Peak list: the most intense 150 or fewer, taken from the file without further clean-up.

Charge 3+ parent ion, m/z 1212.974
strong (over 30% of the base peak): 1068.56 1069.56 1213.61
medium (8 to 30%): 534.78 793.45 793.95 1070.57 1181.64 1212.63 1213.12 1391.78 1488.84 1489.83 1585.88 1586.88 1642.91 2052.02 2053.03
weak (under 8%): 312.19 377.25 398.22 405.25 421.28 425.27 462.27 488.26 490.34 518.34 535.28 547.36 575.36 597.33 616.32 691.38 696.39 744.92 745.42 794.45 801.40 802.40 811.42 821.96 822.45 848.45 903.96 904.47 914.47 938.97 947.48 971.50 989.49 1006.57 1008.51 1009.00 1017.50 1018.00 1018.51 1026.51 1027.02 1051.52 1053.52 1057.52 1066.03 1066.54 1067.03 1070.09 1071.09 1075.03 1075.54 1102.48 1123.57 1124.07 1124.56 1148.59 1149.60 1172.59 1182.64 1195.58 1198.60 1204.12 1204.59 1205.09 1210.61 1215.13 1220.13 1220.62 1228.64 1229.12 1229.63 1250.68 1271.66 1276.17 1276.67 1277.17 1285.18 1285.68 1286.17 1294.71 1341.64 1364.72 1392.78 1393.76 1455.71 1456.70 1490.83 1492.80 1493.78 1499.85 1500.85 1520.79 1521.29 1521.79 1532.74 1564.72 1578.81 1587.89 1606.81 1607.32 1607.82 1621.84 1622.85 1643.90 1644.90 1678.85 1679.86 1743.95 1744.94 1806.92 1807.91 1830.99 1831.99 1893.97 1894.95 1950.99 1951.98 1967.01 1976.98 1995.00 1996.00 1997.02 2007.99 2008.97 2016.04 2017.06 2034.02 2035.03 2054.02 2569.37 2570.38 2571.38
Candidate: TPLLGDGPR[Dimethyl]APFNQEGQSTGPPPLIPGLGQQGAQGR
Certainty: strong
Runners-up: none in contention
Mods: dimethylation on R9
Matched intensity: 75%
Protein: pre-mRNA 3' end processing protein WDR33 (WDR33, Q9C0J8)
Position in protein: 907-942
Organism: Homo sapiens
Measured neutral mass: 3635.900 Da
Assigned peaks: 312.19 (b3) | 405.25 (internal PPPL) | 421.28 (internal PPLI) | 425.27 (b4) | 488.26 (y5) | 518.34 (internal PPPLI) | 534.78 (y11(2+)) | 535.28 (y11(2+) M+1) | 575.36 (internal PPLIPG) | 597.33 (b6) | 616.32 (y6) | 696.39 (y14(2+)) | 744.92 (y15(2+)) | 745.42 (y15(2+) M+1) | 793.45 (y16(2+)) | 793.95 (y16(2+) M+1) | 794.45 (y16(2+) M+2) | 801.40 (y8) | 802.40 (y8 M+1) | 811.42 (b15(2+)) | 821.96 (y17(2+)) | 822.45 (y17(2+) M+1) | 903.96 (b17(2+)) | 914.47 (y9) | 938.97 (b18-17(2+)) | 947.48 (b18(2+)) | 971.50 (y10) | 1006.57 (b10) | 1017.50 (b20-18(2+)) | 1018.00 (b20-18(2+) M+1) | 1018.51 (b20-18(2+) M+2) | 1026.51 (b20(2+)) | 1027.02 (b20(2+) M+1) | 1051.52 (y11-17) | 1066.03 (b21-18(2+)) | 1066.54 (b21-18(2+) M+1) | 1067.03 (b21-18(2+) M+2) | 1068.56 (y11) | 1069.56 (y11 M+1) | 1070.57 (y11 M+2) | 1075.03 (b21(2+)) | 1075.54 (b21(2+) M+1) | 1123.57 (b22(2+)) | 1124.07 (b22(2+) M+1) | 1181.64 (y12) | 1182.64 (y12 M+1) | 1228.64 (b24(2+)) | 1250.68 (b12) | 1276.17 (b25-18(2+)) | 1276.67 (b25-17(2+)) | 1277.17 (b25-17(2+) M+1) | 1285.18 (b25(2+)) | 1285.68 (b25(2+) M+1) | 1294.71 (y13) | 1364.72 (b13) | 1391.78 (y14) | 1392.78 (y14 M+1) | 1488.84 (y15) | 1489.83 (y15 M+1) | 1490.83 (y15 M+2) | 1492.80 (b14) | 1520.79 (y30(2+)) | 1521.29 (y30(2+) M+1) | 1521.79 (y30(2+) M+2) | 1585.88 (y16) | 1586.88 (y16 M+1) | 1587.89 (y16 M+2) | 1606.81 (y32(2+)) | 1607.32 (y32(2+) M+1) | 1607.82 (y32(2+) M+2) | 1621.84 (b15) | 1622.85 (b15 M+1) | 1642.91 (y17) | 1643.90 (y17 M+1) | 1644.90 (y17 M+2) | 1678.85 (b16) | 1679.86 (b16 M+1) | 1743.95 (y18) | 1744.94 (y18 M+1) | 1806.92 (b17) | 1807.91 (b17 M+1) | 1830.99 (y19) | 1831.99 (y19 M+1) | 1893.97 (b18) | 1976.98 (b19-18) | 1995.00 (b19) | 1996.00 (b19 M+1) | 1997.02 (b19 M+2) | 2016.04 (y21) | 2017.06 (y21 M+1) | 2034.02 (b20-18) | 2035.03 (b20-18 M+1) | 2052.02 (b20) | 2053.03 (b20 M+1) | 2054.02 (b20 M+2) | 2569.37 (b25) | 2570.38 (b25 M+1) | 2571.38 (b25 M+2)

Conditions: Species sampled: Homo sapiens. Proteins were subjected to digestion with trypsin. Instrument used: Q Exactive HF. Fragmentation used: HCD.